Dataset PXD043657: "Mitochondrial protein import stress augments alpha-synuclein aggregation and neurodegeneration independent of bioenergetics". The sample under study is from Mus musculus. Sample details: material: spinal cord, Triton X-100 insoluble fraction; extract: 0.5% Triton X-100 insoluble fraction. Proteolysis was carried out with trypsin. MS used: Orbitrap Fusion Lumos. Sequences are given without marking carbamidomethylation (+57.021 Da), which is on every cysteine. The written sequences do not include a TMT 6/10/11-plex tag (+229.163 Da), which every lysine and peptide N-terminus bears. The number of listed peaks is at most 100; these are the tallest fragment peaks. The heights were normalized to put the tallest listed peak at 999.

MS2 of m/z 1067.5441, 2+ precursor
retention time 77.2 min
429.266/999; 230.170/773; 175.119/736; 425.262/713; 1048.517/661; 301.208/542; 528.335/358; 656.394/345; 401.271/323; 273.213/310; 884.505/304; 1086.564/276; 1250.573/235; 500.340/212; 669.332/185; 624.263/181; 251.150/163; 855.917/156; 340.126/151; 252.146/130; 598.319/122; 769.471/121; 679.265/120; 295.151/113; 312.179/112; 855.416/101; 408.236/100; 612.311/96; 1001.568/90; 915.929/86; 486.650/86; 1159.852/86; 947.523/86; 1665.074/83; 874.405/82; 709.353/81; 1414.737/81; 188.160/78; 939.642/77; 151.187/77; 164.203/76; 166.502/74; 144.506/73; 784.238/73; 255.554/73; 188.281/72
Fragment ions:
| m/z | ion |
|---|---|
| 175.119 | y1 |
| 312.179 | y2 |
| 425.262 | y3 |
| 669.332 | y5 |
| 1048.517 | y8 |
| 1250.573 | y10 |
| 301.208 | b1 |
| 429.266 | b2 |
| 528.335 | b3 |
| 656.394 | b4 |
| 769.471 | b5 |
| 884.505 | b6 |
| 1086.564 | b8 |
| 612.311 | b9^2+ |
| 855.416 | b13^2+ |
| 295.151 | y2-17 |
| 408.236 | y3-17 |
| 273.213 | a1 |
| 401.271 | a2 |
| 500.340 | a3 |
| 251.150 | internal HL |
| 340.126 | internal SDH |
| 230.170 | cleaved tag |
| 855.917 | b13^2+ isotope |
Best hit: AQVQLDSDHLEEDIHR
Estimated confidence: high
Close rivals: nothing close
Mods: only the fixed ones
Error: +3.9 ppm
Backbone bonds with an ion: 12 of 15
Protein: Neurofilament medium polypeptide (Nefm, P08553)
Measured neutral mass: 2133.074 Da
Order taken from the database: S7-D8, L10-E11, E12-D13